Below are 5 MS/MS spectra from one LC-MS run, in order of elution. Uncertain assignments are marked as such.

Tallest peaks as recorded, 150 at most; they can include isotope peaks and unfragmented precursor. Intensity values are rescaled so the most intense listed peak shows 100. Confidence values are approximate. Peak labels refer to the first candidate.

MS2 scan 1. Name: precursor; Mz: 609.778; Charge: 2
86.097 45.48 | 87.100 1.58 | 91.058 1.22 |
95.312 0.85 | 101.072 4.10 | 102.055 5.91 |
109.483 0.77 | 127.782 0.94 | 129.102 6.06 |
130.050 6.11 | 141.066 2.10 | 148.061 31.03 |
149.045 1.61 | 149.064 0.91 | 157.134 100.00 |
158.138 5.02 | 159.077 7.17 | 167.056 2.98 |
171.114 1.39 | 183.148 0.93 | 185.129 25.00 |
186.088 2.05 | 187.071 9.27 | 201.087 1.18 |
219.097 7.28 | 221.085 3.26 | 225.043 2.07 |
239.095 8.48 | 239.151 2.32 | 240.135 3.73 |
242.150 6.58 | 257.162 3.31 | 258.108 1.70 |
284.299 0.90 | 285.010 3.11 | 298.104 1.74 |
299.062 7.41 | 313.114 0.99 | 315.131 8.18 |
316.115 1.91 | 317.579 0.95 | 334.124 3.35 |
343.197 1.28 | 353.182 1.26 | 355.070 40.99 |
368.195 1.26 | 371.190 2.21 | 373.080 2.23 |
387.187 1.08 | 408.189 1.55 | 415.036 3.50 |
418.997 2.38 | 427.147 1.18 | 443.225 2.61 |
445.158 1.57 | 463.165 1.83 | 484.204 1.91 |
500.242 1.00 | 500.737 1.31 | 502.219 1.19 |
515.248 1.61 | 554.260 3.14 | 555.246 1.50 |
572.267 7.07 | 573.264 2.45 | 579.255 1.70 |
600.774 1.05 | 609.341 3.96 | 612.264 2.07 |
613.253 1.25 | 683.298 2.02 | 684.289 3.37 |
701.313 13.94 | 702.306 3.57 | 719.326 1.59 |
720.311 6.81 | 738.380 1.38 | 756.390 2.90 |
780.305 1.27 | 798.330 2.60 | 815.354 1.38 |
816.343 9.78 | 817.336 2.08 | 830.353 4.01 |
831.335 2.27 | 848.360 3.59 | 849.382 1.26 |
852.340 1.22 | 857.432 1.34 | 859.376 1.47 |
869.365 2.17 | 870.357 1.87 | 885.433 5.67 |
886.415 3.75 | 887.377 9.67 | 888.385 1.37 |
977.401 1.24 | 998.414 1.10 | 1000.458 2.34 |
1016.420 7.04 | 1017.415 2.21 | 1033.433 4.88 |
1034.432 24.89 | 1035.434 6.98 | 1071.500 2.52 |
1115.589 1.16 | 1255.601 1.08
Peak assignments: 148.06 -> y1 +E, 219.10 -> y2 +A, 334.12 -> y3 +N(+0.98), 463.17 -> y4 +E, 720.31 -> y6 +KE, 848.36 -> y7 +Q, 977.40 -> y8 +E, 1034.43 -> y9 +G, 185.13 -> b2 +AI, 242.15 -> b3 +G, 371.19 -> b4 +E, 756.39 -> b7 +QKE, 885.43 -> b8 +E, 443.23 -> b8++, 1000.46 -> b9 +N(+0.98), 500.74 -> b9++, 1071.50 -> b10 +A, 130.05 -> y1-H2O, 201.09 -> y2-H2O, 316.12 -> y3-H2O, 445.16 -> y4-H2O, 702.31 -> y6-H2O, 830.35 -> y7-H2O, 831.34 -> y7-NH3, 1016.42 -> y9-H2O, 353.18 -> b4-H2O, 738.38 -> b7-H2O, 157.13 -> a2, 343.20 -> a4, 857.43 -> a8, 600.77 -> p-H2O++, 159.08 -> internal GE-CO, 171.11 -> internal IG, 187.07 -> internal GE, 257.16 -> internal QK, 258.11 -> internal EQ, 315.13 -> internal GEQ, 387.19 -> internal KEE, 515.25 -> internal EQKE, 86.10 -> L/I immonium, 101.07 -> Q immonium, 102.06 -> E immonium, 87.10 -> L/I immonium M+1, 149.06 -> y1 M+1, 158.14 -> a2 M+1, 1017.42 -> y9-H2O M+1, 1035.43 -> y9 M+1
Peptide call: AIGEQKEEN(+0.98)AE, 99%

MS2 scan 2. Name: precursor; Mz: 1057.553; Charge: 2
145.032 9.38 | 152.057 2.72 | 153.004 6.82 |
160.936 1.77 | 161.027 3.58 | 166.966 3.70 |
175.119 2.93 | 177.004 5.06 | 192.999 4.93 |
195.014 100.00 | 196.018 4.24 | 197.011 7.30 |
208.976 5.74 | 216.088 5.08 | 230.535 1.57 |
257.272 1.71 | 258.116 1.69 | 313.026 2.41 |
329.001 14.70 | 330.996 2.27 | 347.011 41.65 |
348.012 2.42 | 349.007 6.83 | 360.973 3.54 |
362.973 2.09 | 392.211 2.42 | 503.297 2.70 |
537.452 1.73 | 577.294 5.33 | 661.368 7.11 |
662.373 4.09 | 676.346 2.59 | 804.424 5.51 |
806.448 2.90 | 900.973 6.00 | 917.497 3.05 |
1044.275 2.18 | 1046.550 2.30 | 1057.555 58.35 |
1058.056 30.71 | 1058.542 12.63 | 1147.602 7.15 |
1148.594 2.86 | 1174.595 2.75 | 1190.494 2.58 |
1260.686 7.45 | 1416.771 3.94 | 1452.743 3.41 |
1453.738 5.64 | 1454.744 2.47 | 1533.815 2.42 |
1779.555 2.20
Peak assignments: 175.12 -> y1 +R, 661.37 -> y5, 1452.74 -> b14, 662.37 -> y5 M+1, 1453.74 -> b14 M+1, 1454.74 -> b14 M+2
Peptide call: VVDANIAAQRADIDLPFER isolated at M+1, 20% / VVDANIAAQ(+0.98)RADIDLPFER, 15% / VVDAN(+0.98)IAAQRADIDLPFER, 10%

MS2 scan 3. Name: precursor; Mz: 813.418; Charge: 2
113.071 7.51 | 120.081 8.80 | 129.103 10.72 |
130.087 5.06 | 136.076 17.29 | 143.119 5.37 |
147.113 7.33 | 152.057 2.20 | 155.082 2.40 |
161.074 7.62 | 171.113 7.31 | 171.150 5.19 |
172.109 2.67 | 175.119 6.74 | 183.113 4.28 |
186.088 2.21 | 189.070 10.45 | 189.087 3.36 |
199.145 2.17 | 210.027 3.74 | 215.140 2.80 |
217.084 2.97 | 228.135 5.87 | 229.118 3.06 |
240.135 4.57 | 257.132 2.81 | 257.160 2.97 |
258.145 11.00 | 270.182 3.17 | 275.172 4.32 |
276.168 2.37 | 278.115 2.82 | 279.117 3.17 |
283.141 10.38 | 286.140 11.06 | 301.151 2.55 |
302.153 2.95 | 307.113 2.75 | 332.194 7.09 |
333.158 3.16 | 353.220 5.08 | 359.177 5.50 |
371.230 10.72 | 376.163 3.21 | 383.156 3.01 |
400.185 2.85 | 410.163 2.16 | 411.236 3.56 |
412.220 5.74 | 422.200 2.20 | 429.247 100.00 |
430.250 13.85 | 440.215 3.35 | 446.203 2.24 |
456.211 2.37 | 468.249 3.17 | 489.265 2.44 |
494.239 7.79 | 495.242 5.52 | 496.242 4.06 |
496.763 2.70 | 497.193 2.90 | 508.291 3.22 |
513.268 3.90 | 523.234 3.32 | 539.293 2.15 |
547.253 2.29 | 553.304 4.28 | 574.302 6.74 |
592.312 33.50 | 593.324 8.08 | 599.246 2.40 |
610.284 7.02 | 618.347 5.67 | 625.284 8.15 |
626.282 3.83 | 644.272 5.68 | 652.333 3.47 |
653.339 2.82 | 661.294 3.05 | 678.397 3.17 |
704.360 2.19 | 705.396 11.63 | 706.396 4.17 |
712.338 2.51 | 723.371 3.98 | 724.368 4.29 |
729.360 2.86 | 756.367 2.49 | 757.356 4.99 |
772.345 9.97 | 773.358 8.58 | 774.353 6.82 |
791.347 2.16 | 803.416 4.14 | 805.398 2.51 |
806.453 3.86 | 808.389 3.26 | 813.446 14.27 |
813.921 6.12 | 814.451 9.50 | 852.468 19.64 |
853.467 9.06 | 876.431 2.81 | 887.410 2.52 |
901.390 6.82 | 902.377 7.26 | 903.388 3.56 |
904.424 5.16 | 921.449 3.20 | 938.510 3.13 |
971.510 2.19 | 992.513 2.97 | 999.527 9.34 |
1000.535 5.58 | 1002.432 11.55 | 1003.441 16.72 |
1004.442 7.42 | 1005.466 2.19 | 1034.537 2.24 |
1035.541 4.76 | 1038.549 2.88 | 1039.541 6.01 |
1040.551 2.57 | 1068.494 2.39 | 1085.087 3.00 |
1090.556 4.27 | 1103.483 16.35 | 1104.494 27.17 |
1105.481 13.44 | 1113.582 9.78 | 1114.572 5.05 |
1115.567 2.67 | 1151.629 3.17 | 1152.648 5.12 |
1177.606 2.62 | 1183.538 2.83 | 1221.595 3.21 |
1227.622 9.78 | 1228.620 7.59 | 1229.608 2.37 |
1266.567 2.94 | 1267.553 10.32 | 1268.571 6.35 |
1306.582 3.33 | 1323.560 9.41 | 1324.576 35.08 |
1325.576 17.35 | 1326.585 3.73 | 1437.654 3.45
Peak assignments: 147.11 -> y1 +K, 275.17 -> y2 +Q, 332.19 -> y3 +G, 429.25 -> y4 +P, 592.31 -> y5 +Y, 705.40 -> y6 +I, 852.47 -> y7 +F, 999.53 -> y8 +F, 1113.58 -> y9 +N, 1227.62 -> y10 +N, 229.12 -> b2 +LN(+0.98), 286.14 -> b3 +G, 513.27 -> b5 +LN, 921.45 -> b8 +NFF, 1034.54 -> b9 +I, 129.10 -> y1-H2O, 130.09 -> y1-NH3, 257.16 -> y2-H2O, 411.24 -> y4-H2O, 412.22 -> y4-NH3, 610.28 -> b6-NH3, 756.37 -> b7-H2O, 757.36 -> b7-NH3, 904.42 -> b8-NH3, 258.15 -> a3, 283.14 -> internal PGQ, 376.16 -> internal NNF, 400.19 -> internal N(+0.98)GLN, 446.20 -> internal YPGQ, 523.23 -> internal NNFF, 120.08 -> F immonium, 136.08 -> Y immonium, 430.25 -> y4 M+1, 706.40 -> y6 M+1, 853.47 -> y7 M+1, 1000.54 -> y8 M+1, 1228.62 -> y10 M+1
Peptide call: LN(+0.98)GLNNFFIYPGQK, 98%

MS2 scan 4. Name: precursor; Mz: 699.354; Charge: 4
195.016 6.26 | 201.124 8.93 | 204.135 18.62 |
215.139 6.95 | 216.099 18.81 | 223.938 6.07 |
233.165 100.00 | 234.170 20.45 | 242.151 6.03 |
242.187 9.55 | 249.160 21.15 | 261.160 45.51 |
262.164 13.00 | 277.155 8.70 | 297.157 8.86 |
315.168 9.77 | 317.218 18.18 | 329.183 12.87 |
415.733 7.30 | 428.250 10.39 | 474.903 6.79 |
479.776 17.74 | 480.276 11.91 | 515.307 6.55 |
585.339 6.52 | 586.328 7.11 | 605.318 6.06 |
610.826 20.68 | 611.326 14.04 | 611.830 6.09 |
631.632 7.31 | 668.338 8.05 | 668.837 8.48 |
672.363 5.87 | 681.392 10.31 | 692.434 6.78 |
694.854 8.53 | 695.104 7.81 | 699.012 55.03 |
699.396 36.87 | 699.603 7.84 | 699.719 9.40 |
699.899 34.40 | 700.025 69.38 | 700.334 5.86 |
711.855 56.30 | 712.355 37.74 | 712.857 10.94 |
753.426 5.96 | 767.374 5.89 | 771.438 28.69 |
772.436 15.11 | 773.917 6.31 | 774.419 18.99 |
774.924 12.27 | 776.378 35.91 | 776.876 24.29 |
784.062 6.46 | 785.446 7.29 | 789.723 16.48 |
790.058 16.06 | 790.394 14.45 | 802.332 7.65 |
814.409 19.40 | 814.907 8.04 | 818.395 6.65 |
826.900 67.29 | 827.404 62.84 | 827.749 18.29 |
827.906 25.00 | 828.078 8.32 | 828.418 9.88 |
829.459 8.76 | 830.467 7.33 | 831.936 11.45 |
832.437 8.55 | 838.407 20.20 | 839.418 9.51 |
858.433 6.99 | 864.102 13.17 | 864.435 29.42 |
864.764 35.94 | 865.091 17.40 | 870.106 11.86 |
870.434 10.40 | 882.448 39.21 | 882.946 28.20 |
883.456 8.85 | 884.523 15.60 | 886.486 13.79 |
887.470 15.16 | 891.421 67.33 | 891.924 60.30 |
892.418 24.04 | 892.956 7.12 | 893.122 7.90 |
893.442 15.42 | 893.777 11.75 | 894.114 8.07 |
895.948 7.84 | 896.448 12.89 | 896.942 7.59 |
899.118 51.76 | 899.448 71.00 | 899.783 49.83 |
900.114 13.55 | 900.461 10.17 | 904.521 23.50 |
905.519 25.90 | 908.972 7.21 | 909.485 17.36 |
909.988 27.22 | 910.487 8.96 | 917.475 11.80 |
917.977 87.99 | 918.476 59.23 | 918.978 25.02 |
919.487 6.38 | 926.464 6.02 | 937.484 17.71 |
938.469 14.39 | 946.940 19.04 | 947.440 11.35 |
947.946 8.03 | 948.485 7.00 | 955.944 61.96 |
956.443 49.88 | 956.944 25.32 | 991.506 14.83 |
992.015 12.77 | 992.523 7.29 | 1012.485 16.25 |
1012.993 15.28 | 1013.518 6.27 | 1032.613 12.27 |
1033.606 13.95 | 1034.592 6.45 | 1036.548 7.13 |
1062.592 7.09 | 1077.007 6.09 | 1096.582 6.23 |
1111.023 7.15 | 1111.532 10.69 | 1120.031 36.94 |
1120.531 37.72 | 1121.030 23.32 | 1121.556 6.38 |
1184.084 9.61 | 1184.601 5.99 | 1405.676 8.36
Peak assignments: 838.41 -> y7, 937.48 -> y8 +V, 1036.55 -> y9 +V, 899.12 -> y24+++, 694.85 -> p-H2O++++, 695.10 -> p-NH3++++, 899.45 -> y24+++ M+1, 899.78 -> y24+++ M+2, 900.11 -> y24+++ M+3
Peptide call: VDSIQYDPNRSAN(+0.98)IALVVYADGEKR, 20% / VDSIQYDPN(+0.98)RSANIALVVYADGEKR, 15%

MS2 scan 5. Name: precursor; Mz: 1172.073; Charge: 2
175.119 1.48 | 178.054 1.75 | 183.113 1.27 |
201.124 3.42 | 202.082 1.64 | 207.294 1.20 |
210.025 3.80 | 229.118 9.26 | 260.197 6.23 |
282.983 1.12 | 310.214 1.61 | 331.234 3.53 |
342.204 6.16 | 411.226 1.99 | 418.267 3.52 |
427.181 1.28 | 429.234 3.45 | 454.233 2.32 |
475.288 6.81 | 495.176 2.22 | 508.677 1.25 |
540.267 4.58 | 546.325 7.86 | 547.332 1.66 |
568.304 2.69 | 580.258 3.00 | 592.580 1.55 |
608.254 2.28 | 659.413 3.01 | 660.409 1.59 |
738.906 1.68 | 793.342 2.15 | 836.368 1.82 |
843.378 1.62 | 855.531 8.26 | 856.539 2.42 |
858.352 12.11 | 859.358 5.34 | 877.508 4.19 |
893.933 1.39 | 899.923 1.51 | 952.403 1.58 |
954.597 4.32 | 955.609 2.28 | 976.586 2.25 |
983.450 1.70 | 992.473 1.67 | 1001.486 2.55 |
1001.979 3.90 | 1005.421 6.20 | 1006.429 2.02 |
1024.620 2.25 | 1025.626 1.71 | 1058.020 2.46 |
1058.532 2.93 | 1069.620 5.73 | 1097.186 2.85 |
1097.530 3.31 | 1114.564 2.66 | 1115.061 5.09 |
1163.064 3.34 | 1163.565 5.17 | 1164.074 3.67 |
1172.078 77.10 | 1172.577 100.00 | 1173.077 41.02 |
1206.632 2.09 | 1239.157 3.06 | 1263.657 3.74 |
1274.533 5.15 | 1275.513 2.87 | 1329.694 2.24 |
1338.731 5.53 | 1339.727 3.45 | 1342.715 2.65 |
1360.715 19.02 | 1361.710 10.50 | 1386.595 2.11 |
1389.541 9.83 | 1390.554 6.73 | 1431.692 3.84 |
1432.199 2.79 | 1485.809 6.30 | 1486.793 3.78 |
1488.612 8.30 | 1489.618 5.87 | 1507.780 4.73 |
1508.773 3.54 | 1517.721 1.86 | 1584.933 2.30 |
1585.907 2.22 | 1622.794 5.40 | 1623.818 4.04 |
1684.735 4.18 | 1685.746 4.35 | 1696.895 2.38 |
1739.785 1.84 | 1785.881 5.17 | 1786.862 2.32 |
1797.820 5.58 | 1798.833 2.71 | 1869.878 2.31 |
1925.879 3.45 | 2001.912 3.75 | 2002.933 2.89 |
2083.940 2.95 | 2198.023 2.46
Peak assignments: 260.20 -> y2 +LK, 331.23 -> y3 +A, 418.27 -> y4 +S, 475.29 -> y5 +G, 546.33 -> y6 +A, 659.41 -> y7 +I, 855.53 -> y9 +PV, 954.60 -> y10 +V, 1069.62 -> y11 +D, 1206.63 -> y12 +D(+21.98), 1263.66 -> y13 +G, 1360.72 -> y14 +P, 1507.78 -> y15 +F, 1622.79 -> y16 +D, 1785.88 -> y17 +Y, 1001.49 -> y19++ +SE, 1058.02 -> y20++ +L, 1114.56 -> y21++ +L, 229.12 -> b2 +DL, 342.20 -> b3 +L, 429.23 -> b4 +S, 836.37 -> b7 +EYD, 983.45 -> b8 +F, 1274.53 -> b11 +PGD(+21.98), 1389.54 -> b12 +D, 1488.61 -> b13 +V, 1684.74 -> b15 +PV, 1797.82 -> b16 +I, 1925.88 -> b18 +AG, 2083.94 -> b20 +SA, 1342.72 -> y14-H2O, 992.47 -> y19-H2O++, 411.23 -> b4-H2O, 540.27 -> b5-H2O, 201.12 -> a2, 1163.06 -> p-H2O++, 1172.08 -> p++, 310.21 -> internal PVI, 495.18 -> internal SEYD, 547.33 -> y6 M+1, 856.54 -> y9 M+1, 955.61 -> y10 M+1, 1001.98 -> y19++ M+1, 1115.06 -> y21++ M+1, 1163.57 -> p-H2O++ M+1, 1164.07 -> p-H2O++ M+2, 1172.58 -> p++ M+1, 1173.08 -> p++ M+2, 1361.71 -> y14 M+1, 1390.55 -> b12 M+1, 1489.62 -> b13 M+1, 1508.77 -> y15 M+1, 1685.75 -> b15 M+1, 1798.83 -> b16 M+1
Peptide call: DLLSEYDFPGDDVPVIAGSALK with a sodium ion in place of a proton (+21.982 Da) (unlocalised), 90%

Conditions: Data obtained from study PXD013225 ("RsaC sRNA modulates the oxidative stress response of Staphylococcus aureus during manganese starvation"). The sample originates from Staphylococcus aureus. The study examines how the atypical small RNA RsaC of Staphylococcus aureus controls the oxidative stress response, manganese import and nutritional immunity. Label-free proteomics compared cytoplasmic proteins of tested strains grown for 6 h in BHI or in manganese-depleted (chelex-treated) BHI with or without added MnCl2. Sample details: material: cytoplasmic proteins; method: label-free nanoLC-MS/MS. Peptides were generated by digestion with trypsin.